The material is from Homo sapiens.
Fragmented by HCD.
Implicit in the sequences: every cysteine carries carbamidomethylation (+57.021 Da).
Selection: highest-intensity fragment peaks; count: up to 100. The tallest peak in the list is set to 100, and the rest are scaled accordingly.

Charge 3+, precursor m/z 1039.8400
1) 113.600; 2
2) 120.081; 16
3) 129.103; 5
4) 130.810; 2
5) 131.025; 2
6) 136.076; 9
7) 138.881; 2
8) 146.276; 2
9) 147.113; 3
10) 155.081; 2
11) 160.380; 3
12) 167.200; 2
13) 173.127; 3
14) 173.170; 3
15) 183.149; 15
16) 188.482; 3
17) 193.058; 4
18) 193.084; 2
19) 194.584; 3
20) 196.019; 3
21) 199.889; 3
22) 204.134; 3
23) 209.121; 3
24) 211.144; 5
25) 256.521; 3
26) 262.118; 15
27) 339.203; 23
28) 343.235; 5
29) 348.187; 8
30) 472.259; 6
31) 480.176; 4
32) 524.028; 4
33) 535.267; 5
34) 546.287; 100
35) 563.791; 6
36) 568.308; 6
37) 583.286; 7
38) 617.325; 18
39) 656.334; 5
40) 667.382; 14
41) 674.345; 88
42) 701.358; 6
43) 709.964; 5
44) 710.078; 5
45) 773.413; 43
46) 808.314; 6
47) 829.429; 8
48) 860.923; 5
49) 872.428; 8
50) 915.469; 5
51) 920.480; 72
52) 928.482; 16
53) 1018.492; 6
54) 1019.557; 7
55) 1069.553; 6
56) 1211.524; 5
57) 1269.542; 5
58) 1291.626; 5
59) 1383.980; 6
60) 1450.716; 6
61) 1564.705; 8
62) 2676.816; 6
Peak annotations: y1 at 147.113 | y2 at 204.134 | y4 at 348.187 | y6 at 546.287 | y7 at 617.325 | y8 at 674.345 | y9 at 773.413 | y10 at 920.480 | y11 at 1019.557 | y16 at 1564.705 | b2 at 262.118 | b4 at 472.259 | b6 at 701.358 | b7 at 829.429 | b8 at 928.482 | y1-H2O at 129.103 | y8-H2O at 656.334 | b5-NH3 at 583.286 | internal PI-CO at 183.149 | internal PI at 211.144 | internal PIQ at 339.203 | internal PIQTQ at 568.308 | Imm-F at 120.081 | Imm-Y at 136.076
Interpretation: FNPIQTQVFNTVYNSDDNVFVGAPTGSGK with an M+1 precursor (prob. 0.70); else FNPIQTQVFN[Deamidated]TVYNSDDNVFVGAPTGSGK (prob. 0.20)
Species: Homo sapiens | Observed mass: 3116.498 Da (M+1 peak)